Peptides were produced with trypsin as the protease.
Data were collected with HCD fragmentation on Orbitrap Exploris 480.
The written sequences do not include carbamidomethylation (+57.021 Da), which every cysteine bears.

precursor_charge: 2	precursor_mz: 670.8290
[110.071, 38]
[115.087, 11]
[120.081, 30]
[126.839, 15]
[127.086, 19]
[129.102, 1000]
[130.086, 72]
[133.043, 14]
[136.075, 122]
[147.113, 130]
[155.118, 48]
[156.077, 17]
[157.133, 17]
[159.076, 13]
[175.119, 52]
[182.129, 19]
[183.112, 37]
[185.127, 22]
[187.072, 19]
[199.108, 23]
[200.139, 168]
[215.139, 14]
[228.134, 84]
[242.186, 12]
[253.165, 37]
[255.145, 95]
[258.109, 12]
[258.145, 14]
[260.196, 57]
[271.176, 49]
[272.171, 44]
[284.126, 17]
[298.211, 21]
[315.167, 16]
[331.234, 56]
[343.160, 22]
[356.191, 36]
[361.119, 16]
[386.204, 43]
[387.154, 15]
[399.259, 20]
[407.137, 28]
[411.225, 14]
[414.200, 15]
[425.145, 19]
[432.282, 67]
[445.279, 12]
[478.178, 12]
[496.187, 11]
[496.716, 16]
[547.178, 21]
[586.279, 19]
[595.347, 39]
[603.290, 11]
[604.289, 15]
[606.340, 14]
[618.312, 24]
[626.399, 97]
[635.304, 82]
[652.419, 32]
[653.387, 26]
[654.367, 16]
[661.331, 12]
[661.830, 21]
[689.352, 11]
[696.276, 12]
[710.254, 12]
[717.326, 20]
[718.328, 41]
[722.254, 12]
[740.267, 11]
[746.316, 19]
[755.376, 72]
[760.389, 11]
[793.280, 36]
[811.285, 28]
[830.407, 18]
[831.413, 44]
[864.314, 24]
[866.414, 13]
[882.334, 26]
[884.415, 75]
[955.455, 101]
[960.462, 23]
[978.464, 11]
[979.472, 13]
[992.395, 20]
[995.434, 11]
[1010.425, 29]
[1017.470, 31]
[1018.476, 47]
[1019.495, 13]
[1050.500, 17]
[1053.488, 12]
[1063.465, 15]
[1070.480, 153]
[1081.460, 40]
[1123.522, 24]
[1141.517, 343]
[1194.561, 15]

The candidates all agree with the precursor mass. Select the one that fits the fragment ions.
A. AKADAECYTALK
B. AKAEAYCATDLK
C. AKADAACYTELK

The answer is A. The matched b and y ions number 18 for A, 9 for B and 12 for C.

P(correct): 0.99
Annotation: {"y1": 147.11, "y2": 260.20, "y3": 331.23, "y4": 432.28, "y5": 595.35, "y6": 755.38, "y7": 884.42, "y8": 955.46, "y9": 1070.48, "y10": 1141.52, "y11 2+": 635.30, "b2": 200.14, "b3": 271.18, "b4": 386.20, "b6": 586.28, "b7": 746.32, "b9": 1010.43, "b10": 1081.46, "y1-H2O": 129.10, "y1-NH3": 130.09, "y2-H2O": 242.19, "y7-H2O": 866.41, "y10-H2O": 1123.52, "b2-H2O": 182.13, "b2-NH3": 183.11, "b3-H2O": 253.17, "b9-H2O 2+": 496.72, "p-H2O 2+": 661.83, "internal-AL-CO": 157.13, "internal-AD-CO": 159.08, "internal-AL": 185.13, "internal-AD": 187.07, "internal-ADA": 258.11, "internal-KAD": 315.17, "internal-AEC": 361.12, "internal-CYTA": 496.19, "C(cam) immonium": 133.04, "Y immonium": 136.08}